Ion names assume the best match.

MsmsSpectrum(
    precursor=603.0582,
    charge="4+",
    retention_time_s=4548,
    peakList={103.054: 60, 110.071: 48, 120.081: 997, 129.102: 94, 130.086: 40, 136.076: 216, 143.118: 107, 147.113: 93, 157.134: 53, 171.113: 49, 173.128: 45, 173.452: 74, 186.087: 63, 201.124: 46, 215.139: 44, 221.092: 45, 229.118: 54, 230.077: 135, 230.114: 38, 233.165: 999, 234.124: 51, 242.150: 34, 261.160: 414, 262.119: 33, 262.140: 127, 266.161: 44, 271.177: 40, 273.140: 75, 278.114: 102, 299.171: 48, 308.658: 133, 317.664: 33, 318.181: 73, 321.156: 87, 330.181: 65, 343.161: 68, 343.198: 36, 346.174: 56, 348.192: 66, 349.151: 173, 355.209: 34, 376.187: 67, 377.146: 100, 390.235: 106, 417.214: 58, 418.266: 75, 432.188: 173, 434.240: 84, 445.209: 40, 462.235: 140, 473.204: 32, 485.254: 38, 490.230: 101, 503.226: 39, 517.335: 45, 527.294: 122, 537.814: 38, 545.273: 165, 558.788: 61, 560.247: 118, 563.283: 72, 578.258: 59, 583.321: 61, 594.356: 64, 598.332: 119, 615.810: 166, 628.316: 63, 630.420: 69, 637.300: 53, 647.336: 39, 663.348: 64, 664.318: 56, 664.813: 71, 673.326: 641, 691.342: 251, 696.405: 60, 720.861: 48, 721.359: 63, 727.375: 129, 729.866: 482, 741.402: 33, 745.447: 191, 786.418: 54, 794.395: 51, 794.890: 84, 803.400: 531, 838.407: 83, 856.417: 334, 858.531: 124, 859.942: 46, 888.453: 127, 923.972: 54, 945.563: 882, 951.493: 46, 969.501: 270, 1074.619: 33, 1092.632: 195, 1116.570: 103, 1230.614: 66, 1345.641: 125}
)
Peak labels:
ion	m/z
y1	147.113
y2	262.140
y3	390.235
y4	527.294
y5	598.332
y6	727.375
y7	856.417
y8	969.501
y8²⁺	485.254
y9	1116.570
y9²⁺	558.788
y10	1230.614
y10²⁺	615.810
y11	1345.641
y11²⁺	673.326
y12²⁺	729.866
y13²⁺	803.400
y14²⁺	859.942
y15²⁺	888.453
y16²⁺	923.972
b2	221.092
b3	278.114
b4	349.151
b5	462.235
b6	563.283
b8	691.342
b10	951.493
y1-H2O	129.102
y1-NH3	130.086
y7-H2O	838.407
y11-H2O²⁺	664.318
y11-NH3²⁺	664.813
y12-H2O²⁺	720.861
y12-NH3²⁺	721.359
y13-H2O²⁺	794.395
y13-NH3²⁺	794.890
b6-H2O	545.273
b9-H2O	786.418
a4	321.156
a5	434.240
a8	663.348
int. GL-CO	143.118
int. GL	171.113
int. GGA	186.087
int. LD-CO	201.124
int. IT	215.139
int. LD	229.118
int. DN	230.077
int. TAG	230.114
int. LF-CO	233.165
int. NF-CO	234.124
int. GAI	242.150
int. LF	261.160
int. NF	262.119
int. HK	266.161
int. GGAI	299.171
int. GLF	318.181
int. LDN	343.161
int. GAIT	343.198
int. FLD	376.187
int. DNF	377.146
int. FLDN	490.230
imm H	110.071
imm F	120.081
imm Y	136.076
Likeliest peptide: YGGAITAGLFLDNFIEEAHKDK (prob. 0.99)
Mods: none
Formula: C110H165N27O34
Theoretical neutral mass: 2408.2012 Da
Backbone bonds with an ion: 20 of 21
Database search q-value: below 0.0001
Measured neutral mass: 2408.204 Da

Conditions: Species listed for the study: Sulfurospirillum multivorans and Sulfurospirillum cavolei NBRC 109482. Recorded for this sample: material: cells; extract: crude extract, short SDS gel cleanup. Enzymatic digestion was performed using trypsin. Data were collected with HCD fragmentation on Orbitrap Fusion.